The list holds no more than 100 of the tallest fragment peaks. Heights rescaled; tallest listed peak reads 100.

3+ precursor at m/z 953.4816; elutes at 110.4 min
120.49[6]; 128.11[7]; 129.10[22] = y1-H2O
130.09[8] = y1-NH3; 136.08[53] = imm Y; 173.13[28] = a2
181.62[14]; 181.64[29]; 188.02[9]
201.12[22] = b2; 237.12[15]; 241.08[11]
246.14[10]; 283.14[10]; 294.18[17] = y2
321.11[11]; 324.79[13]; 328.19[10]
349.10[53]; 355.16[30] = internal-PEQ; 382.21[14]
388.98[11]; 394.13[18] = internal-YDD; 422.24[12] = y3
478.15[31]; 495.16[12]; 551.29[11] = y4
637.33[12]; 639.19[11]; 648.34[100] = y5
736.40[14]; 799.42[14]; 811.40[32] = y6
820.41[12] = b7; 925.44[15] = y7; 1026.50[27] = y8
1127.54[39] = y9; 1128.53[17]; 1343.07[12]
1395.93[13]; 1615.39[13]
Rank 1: VTYDDILLKEELEGLTTNYPEQFK
Est. probability: 90%
Modified residues: none
Share of listed intensity explained: 54%
Cleavages seen: 10 of 23
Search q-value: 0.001
Neutral mass: 2857.423 Da
Specificity: one end was not made by the enzyme

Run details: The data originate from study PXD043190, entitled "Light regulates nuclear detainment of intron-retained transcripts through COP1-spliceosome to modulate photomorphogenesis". Organism of origin: Arabidopsis thaliana. Sample conditions: genotype: DCS2 overexpression (YFP tag); treatment: immunoprecipitation bait DCS2 (YFP tag). Digestion: trypsin. How were the spectra acquired? On Orbitrap Fusion, using HCD.